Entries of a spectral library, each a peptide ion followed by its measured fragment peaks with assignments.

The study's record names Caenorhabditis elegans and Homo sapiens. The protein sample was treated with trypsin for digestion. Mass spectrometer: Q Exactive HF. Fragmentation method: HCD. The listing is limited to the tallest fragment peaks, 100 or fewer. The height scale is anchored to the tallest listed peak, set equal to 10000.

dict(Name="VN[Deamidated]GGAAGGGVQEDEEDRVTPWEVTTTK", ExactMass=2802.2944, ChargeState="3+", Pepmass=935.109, peaks=[(198.087, 856), (200.139, 809), (201.124, 1270), (215.102, 4763, "b2"), (226.085, 823), (226.119, 914), (228.135, 947), (230.077, 3118, "int(N[Deamidated]GG)"), (231.133, 1107, "y2-NH3"), (242.150, 970), (244.093, 1207), (248.160, 3926, "y2"), (261.129, 954), (266.081, 710), (273.118, 1224), (274.118, 1088), (283.139, 1219), (284.125, 864), (297.155, 1158), (301.115, 6279, "int(N[Deamidated]GGA)"), (302.723, 1921), (311.133, 1138, "b4-H2O"), (312.051, 960), (314.143, 1581), (314.183, 1159), (329.146, 960, "b4"), (330.130, 2502), (332.204, 1016), (343.165, 851), (344.157, 789), (349.209, 3096, "y3"), (354.136, 1093), (355.161, 1741), (372.151, 2666), (400.183, 1089, "b5"), (413.180, 1609, "int(PWE)"), (417.139, 1028), (426.202, 1209), (448.237, 1198), (450.254, 2480, "y4"), (488.180, 1694), (493.018, 767), (523.681, 778), (543.217, 1052), (549.294, 3508), (557.264, 1670), (571.253, 933), (576.227, 1051), (587.259, 1122), (606.312, 2135), (643.263, 906), (690.327, 2981), (713.305, 1094), (715.320, 1399), (718.341, 1967), (720.358, 921), (733.349, 1932), (812.319, 980), (845.917, 2251, "y14++"), (903.420, 2253, "y15++"), (917.432, 1204), (919.421, 1022), (925.914, 1271), (929.429, 1168, "precursor-NH3+++"), (961.490, 1315, "y8"), (967.946, 2323, "y16++"), (1009.479, 1366), (1022.484, 1244), (1023.466, 1390, "y17-NH3++"), (1031.980, 2627, "y17++"), (1110.029, 1017, "y19++"), (1110.527, 3062), (1138.545, 4717, "y20++"), (1158.525, 1089, "y21-NH3++"), (1167.056, 10000, "y21++"), (1167.537, 7539), (1202.575, 6089, "y22++"), (1203.059, 3359), (1208.580, 1510), (1209.570, 2322), (1280.607, 1835), (1295.615, 1870), (1352.619, 1466, "y26++")])
Confidence: confident, 98%

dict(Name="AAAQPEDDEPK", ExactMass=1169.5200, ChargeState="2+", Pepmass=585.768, peaks=[(84.045, 1242, "imm E-H2O"), (84.081, 1833, "imm K-NH3"), (86.097, 1975), (89.072, 2142), (100.087, 549), (101.071, 4536, "imm Q"), (102.056, 913, "imm E"), (110.072, 1180), (112.087, 568), (115.087, 4043, "a2"), (128.071, 501), (128.082, 1359), (129.066, 407), (129.103, 3223, "y1-H2O"), (130.087, 1477, "y1-NH3"), (136.076, 756), (141.102, 469), (143.082, 9058, "b2"), (143.118, 772), (147.113, 3667, "y1"), (150.102, 445), (155.081, 468), (158.093, 733), (169.097, 2152), (171.113, 1808), (172.108, 420), (173.092, 549), (175.119, 2898), (181.097, 806), (183.077, 1627), (187.071, 443), (197.092, 370), (197.128, 597), (199.108, 991), (199.180, 562), (200.103, 6982), (203.085, 1937), (209.092, 1056), (210.051, 369), (214.119, 5249, "b3"), (226.119, 630), (226.155, 964, "y2-H2O"), (227.102, 1298), (227.175, 659), (228.133, 456), (231.145, 3623), (235.117, 593), (239.103, 441), (240.133, 429), (241.082, 577), (242.150, 1913), (244.094, 840), (244.130, 425), (244.166, 5947, "y2"), (255.144, 427), (256.129, 405), (258.109, 506), (258.144, 919), (260.197, 784), (271.140, 1559, "int(AAQ)"), (279.083, 527), (280.166, 535), (287.134, 390), (297.115, 445), (299.134, 621), (304.163, 750), (308.161, 533), (311.136, 895), (315.131, 768), (326.176, 374), (341.144, 387), (342.130, 1153, "int(PED)"), (342.176, 704, "b4"), (350.121, 375), (355.199, 1918, "y3-H2O"), (358.171, 490), (360.104, 390, "int(EDD)"), (373.209, 911, "y3"), (381.213, 504), (382.171, 577), (386.167, 605), (411.147, 414), (415.183, 2299, "y7++"), (457.154, 1411, "int(PEDD)"), (470.206, 1042, "y8-H2O++"), (471.183, 453), (488.236, 1200, "y4"), (527.327, 559), (556.236, 1885), (558.201, 868), (567.343, 1337), (568.315, 760), (603.262, 1130, "y5"), (692.323, 584), (732.307, 763, "y6"), (821.370, 679), (829.358, 10000, "y7"), (892.396, 948), (940.394, 1337, "y8-NH3"), (1028.455, 535, "y9")])
Confidence: confident, 99%

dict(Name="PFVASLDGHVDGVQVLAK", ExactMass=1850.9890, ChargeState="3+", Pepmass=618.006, peaks=[(129.066, 576), (129.103, 4053, "y1-H2O"), (130.087, 2703, "y1-NH3"), (136.076, 3740), (141.103, 801), (143.118, 871), (147.113, 4370, "y1"), (152.071, 731), (155.081, 553), (156.077, 515), (157.134, 540), (158.093, 614), (159.077, 847), (159.091, 541), (169.097, 1102), (169.134, 813), (171.113, 1003), (173.129, 1153), (175.119, 1954), (183.149, 1272), (184.072, 536), (185.092, 516), (185.128, 667), (185.165, 3074), (187.071, 557), (187.108, 922), (187.145, 687), (195.088, 581), (197.129, 851), (199.180, 1012), (201.123, 1649, "y2-NH3"), (203.066, 531), (207.113, 761), (210.047, 529), (211.144, 843), (212.067, 985), (213.088, 604), (213.161, 1135), (215.139, 731), (217.134, 10000, "a2"), (218.152, 2822, "y2"), (219.150, 1262), (226.119, 654), (229.094, 1414), (229.117, 539), (242.151, 790), (245.129, 6797, "b2"), (247.144, 573), (258.144, 1902, "int(VAS)"), (260.198, 1555), (272.124, 1030, "int(VDG)"), (272.170, 834), (275.172, 1296), (278.676, 915), (316.159, 527), (318.094, 495), (330.141, 758), (331.233, 1604, "y3"), (339.204, 548), (344.198, 1305, "b3"), (357.215, 807), (359.172, 1047), (360.268, 542), (362.703, 827), (387.194, 665), (388.256, 1134), (410.241, 511), (415.234, 674, "b4"), (430.305, 577, "y4"), (470.337, 542), (499.253, 742), (531.255, 509), (533.306, 581, "y10++"), (540.259, 643), (556.347, 4924), (589.790, 541), (598.297, 873, "b12++"), (619.831, 507), (652.351, 516), (658.425, 726), (658.545, 555), (680.317, 549), (703.420, 839), (714.453, 836, "y7"), (718.275, 1467), (719.388, 1260, "y14++"), (754.910, 1047, "y15++"), (803.468, 565), (804.441, 945, "y16++"), (829.483, 1447, "y8"), (858.448, 611), (877.971, 648, "y17++"), (880.423, 527), (928.544, 1138, "y9"), (951.443, 579), (1008.477, 731), (1050.521, 698), (1079.519, 788), (1122.619, 698, "y11"), (1178.565, 1052)])
Confidence: confident, 99%

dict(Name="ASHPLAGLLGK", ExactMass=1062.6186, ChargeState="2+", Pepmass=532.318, peaks=[(74.061, 811), (83.061, 497), (84.045, 1119), (84.081, 2275, "imm K-NH3"), (86.097, 6279, "imm L/I"), (87.056, 764), (88.040, 667), (100.076, 1649), (101.072, 504), (102.056, 1086), (110.062, 400), (110.072, 10000, "imm H"), (110.080, 422), (112.087, 406), (120.081, 2969), (127.087, 1072), (129.066, 1591), (129.103, 3945, "y1-H2O"), (130.086, 1859, "y1-NH3"), (131.081, 414, "a2"), (136.076, 977), (138.066, 791), (141.102, 627), (143.118, 397), (145.097, 3247), (147.077, 487), (147.113, 2810, "y1"), (155.082, 2751), (155.118, 526), (169.134, 438), (171.113, 450), (173.093, 2045), (173.128, 396), (175.120, 1680), (183.113, 651), (183.150, 1042), (185.092, 443), (186.124, 1143, "y2-H2O"), (187.108, 635, "y2-NH3"), (187.144, 407), (199.071, 443), (200.139, 2035), (201.123, 657), (204.135, 4126, "y2"), (210.056, 798), (211.145, 1056), (217.081, 645), (225.098, 620), (226.118, 914), (228.135, 490), (234.135, 1174), (235.105, 1158), (236.112, 396), (242.150, 786, "int(LAG)"), (247.143, 499), (248.114, 643), (253.093, 485), (255.144, 648), (260.114, 2737), (262.142, 386), (263.103, 1349), (270.108, 2106), (272.069, 770), (272.172, 1345), (275.172, 665), (278.125, 3042, "b3-H2O"), (282.182, 400, "int(PLA)"), (283.139, 642), (288.119, 995), (296.135, 3130, "b3"), (301.149, 718), (317.218, 1429, "y3"), (332.193, 663), (339.203, 1049, "int(PLAG)"), (362.170, 790), (384.752, 681, "y8++"), (407.192, 448), (411.234, 723), (424.292, 1643), (429.246, 6782), (444.276, 614), (452.288, 1686, "int(PLAGL)"), (453.283, 1782, "y9++"), (487.323, 701, "y5"), (528.318, 1302), (529.321, 1521), (537.376, 585), (558.363, 1102, "y6"), (565.371, 671, "int(PLAGLL)"), (587.326, 878), (627.386, 424), (628.388, 652), (634.330, 519, "b7"), (671.441, 432, "y7"), (719.412, 429), (747.409, 822, "b8"), (768.498, 4465, "y8"), (773.396, 552), (775.451, 482), (890.477, 471)])
Confidence: confident, 99%